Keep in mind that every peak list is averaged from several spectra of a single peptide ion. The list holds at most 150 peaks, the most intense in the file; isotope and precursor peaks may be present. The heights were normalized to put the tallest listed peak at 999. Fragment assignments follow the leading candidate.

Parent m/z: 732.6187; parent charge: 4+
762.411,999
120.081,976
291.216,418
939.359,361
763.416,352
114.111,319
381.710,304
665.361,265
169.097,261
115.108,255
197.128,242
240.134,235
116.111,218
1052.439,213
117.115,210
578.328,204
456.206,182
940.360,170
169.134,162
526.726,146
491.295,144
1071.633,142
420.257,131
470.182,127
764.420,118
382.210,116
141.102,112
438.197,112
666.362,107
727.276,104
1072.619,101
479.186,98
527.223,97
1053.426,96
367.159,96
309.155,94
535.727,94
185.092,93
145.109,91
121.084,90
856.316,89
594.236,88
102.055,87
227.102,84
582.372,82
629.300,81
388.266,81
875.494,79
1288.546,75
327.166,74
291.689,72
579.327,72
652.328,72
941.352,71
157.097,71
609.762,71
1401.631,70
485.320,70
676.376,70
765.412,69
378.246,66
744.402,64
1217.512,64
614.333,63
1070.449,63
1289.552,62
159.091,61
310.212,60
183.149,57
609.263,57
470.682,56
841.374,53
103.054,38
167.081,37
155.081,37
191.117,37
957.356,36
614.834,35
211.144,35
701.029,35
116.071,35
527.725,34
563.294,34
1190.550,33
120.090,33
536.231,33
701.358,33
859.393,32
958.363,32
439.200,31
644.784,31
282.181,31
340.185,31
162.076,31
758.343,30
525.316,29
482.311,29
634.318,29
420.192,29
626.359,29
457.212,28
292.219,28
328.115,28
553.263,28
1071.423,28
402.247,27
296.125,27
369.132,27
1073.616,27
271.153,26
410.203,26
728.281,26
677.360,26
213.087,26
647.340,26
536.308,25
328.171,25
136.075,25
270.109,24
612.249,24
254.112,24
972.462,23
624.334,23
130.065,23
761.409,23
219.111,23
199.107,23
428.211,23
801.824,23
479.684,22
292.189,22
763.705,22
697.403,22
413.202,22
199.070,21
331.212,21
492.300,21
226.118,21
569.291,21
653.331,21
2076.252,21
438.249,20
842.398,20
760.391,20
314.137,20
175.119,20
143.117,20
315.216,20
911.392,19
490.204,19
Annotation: 102.055 Imm-E | 114.111 reporter | 115.108 reporter | 116.111 reporter | 117.115 reporter | 120.081 Imm-F | 121.084 Imm-F M+1 | 141.102 internal PA-CO | 145.109 tag ion | 157.097 internal PS-CO | 167.081 internal PS-H2O | 169.097 internal PA | 169.134 internal PV-CO | 183.149 internal LP-CO | 185.092 internal PS | 191.117 internal FA-CO | 197.128 internal PV | 199.107 internal EP-CO | 211.144 internal LP | 219.111 internal FA | 227.102 internal EP | 240.134 internal PAA | 271.153 b2-H3PO4 | 282.181 internal ALP | 291.216 y1 | 292.219 y1 M+1 | 296.125 internal SEP-H2O | 310.212 internal PVI | 314.137 internal SEP | 327.166 internal PAAS | 328.171 internal PAAS M+1 | 369.132 b2 | 381.710 y6²⁺ | 382.210 y6²⁺ M+1 | 402.247 y2-H2O | 413.202 internal SEPV | 420.257 y2 | 438.249 y7²⁺ | 456.206 internal PAASE | 457.212 internal PAASE M+1 | 491.295 y3 | 492.300 y3 M+1 | 536.308 y9²⁺ | 553.263 internal PAASEP | 578.328 y4 | 579.327 y4 M+1 | 594.236 b5-H2O | 612.249 b5 | 629.300 b6-H3PO4 | 647.340 y5-H2O | 665.361 y5 | 666.362 y5 M+1 | 727.276 b6 | 728.281 b6 M+1 | 744.402 y6-H2O | 758.343 b7-H3PO4 | 762.411 y6 | 763.416 y6 M+1 | 764.420 y6 M+2 | 765.412 y6 M+3 | 856.316 b7 | 859.393 b8-H3PO4 | 875.494 y7 | 939.359 b8-H2O | 940.360 b8-H2O M+1 | 941.352 b8-H2O M+2 | 957.356 b8 | 958.363 b8 M+1 | 972.462 b9-H3PO4 | 1052.439 b9-H2O | 1053.426 b9-H2O M+1 | 1070.449 b9 | 1071.633 y9 | 1072.619 y9 M+1 | 1073.616 y9 M+2 | 1190.550 b11-H3PO4 | 1217.512 b10 | 1288.546 b11 | 1289.552 b11 M+1 | 1401.631 b12
Plausible peptides: {"[iTRAQ4plex]-GS[Phospho]GSVDETLFALPAASEPVIPSSAEK[iTRAQ4plex]": "80%", "[iTRAQ4plex]-GSGS[Phospho]VDETLFALPAASEPVIPSSAEK[iTRAQ4plex]": "20%"}
Protein match: Reticulon-4 (Rtn4, Q99P72)
Residues: 164-189
Taxon: Mus musculus

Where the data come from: The sample analysed here came from Mus musculus. The experiment used HCD for fragmentation.